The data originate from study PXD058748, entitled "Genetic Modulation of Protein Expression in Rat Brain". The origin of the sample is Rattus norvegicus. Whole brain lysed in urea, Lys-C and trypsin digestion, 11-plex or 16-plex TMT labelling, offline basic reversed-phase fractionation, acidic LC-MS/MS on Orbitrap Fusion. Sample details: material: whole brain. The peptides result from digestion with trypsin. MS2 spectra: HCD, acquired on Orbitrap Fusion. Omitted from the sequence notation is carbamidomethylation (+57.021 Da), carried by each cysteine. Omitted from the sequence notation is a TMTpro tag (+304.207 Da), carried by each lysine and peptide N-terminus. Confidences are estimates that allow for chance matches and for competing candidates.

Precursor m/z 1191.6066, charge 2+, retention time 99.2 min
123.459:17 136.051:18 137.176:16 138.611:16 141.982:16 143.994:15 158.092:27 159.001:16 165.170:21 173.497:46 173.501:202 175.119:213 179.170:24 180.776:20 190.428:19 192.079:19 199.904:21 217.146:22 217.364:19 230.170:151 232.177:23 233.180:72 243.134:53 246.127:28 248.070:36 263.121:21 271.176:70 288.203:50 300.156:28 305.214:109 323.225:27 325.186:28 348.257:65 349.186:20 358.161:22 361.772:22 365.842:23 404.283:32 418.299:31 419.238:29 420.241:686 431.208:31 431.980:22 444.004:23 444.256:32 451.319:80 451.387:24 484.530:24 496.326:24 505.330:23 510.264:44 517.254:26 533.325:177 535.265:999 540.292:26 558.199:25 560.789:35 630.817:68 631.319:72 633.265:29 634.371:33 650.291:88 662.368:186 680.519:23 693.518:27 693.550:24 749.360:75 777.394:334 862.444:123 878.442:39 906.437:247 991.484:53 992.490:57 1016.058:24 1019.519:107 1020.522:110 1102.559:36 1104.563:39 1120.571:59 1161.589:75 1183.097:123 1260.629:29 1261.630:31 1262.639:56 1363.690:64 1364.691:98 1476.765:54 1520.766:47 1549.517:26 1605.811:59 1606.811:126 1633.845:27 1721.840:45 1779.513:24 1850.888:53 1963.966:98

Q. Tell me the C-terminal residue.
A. R (arginine).

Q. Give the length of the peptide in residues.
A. Residues: 18.

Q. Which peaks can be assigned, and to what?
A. 158.092 [y1-17]; 175.119 [y1]; 243.134 [internal IE]; 248.070 [internal SC]; 271.176 [y2-17]; 288.203 [y2]; 300.156 [internal GLE]; 305.214 [cleaved tag]; 358.161 [internal IED]; 420.241 [b1]; 431.208 [y3-17]; 505.330 [a2]; 517.254 [y4-18]; 533.325 [b2]; 535.265 [y4]; 633.265 [y5-17]; 634.371 [a3]; 650.291 [y5]; 662.368 [b3]; 749.360 [y6]; 777.394 [b4]; 862.444 [y7]; 878.442 [a5]; 906.437 [b5]; 991.484 [y8]; 992.490 [y8 iso1]; 1019.519 [b6]; 1020.522 [b6 iso1]; 1102.559 [b7-18]; 1104.563 [y9]; 1120.571 [b7]; 1161.589 [y10]; 1183.097 [p-17^2]; 1260.629 [b9-18]; 1261.630 [b9-18 iso1]; 1262.639 [y11]; 1363.690 [y12]; 1364.691 [y12 iso1]; 1476.765 [y13]; 1520.766 [b11]; 1605.811 [y14]; 1633.845 [b12]

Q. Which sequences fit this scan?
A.
* DIEDELTTGLELVDSCIR: secure, 99%

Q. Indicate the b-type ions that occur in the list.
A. b1, b2, b3, b4, b5, b6, b7, b11 and b12.

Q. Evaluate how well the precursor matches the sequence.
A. Theoretical m/z 1191.6051; mass error +1.3 ppm.

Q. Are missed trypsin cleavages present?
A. No.

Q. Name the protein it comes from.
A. Catenin delta 2 (Ctnnd2, F1M787), residues 112 to 129.